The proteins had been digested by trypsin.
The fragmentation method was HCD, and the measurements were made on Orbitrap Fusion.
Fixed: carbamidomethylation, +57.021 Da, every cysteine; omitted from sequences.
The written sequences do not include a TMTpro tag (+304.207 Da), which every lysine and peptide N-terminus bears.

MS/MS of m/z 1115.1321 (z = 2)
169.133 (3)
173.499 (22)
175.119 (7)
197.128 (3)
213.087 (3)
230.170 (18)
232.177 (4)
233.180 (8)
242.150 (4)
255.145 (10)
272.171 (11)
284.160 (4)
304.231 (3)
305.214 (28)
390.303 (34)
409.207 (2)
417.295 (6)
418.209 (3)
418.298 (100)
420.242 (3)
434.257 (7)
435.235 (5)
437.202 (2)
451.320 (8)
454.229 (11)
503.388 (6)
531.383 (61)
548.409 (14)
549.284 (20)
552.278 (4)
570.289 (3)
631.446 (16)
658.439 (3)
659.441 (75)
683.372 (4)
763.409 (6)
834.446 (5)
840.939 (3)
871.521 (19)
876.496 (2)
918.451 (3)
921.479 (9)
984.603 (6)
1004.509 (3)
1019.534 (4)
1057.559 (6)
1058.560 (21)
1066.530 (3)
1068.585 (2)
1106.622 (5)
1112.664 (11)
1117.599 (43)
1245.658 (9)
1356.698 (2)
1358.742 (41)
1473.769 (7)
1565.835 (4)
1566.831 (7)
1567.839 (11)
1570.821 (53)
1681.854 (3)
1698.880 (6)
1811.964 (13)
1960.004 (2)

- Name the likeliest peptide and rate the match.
  LLQPDLQPVSASQLYPR
Confidence: secure, 99%

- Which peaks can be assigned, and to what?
  418.298: b1+
659.441: b3+
531.383: b2+
1570.821: y14+
1117.599: y10+
1358.742: y12+
390.303: a1+
305.214: whole tag
871.521: b5+
631.446: a3+
1811.964: y16+
272.171: y2+
1112.664: b7+
454.229: internal-LQPD
255.145: y2-NH3+
921.479: y8+
1245.658: y11+
175.119: y1+
1473.769: y13+
984.603: b6+
1698.880: y15+
503.388: a2+
763.409: y6+
435.235: y3+
1106.622: parent-NH3++
834.446: y7+
242.150: internal-LQ
284.160: internal-PVS
169.133: internal-PV-CO
213.087: internal-PD
1681.854: y15-NH3+
570.289: internal-PVSASQ
840.939: y15-H2O++
418.209: y3-NH3+
197.128: internal-PV

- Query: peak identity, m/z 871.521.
  What appears at m/z 871.521 is b5+, namely the first 5 residues (LLQPD), charge 1+.

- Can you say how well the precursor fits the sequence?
  The calculated value is m/z 1115.1318, and the resulting error is +0.3 ppm.

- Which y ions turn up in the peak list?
  y1, y2, y3, y6, y7, y8, y10, y11, y12, y13, y14, y15 and y16.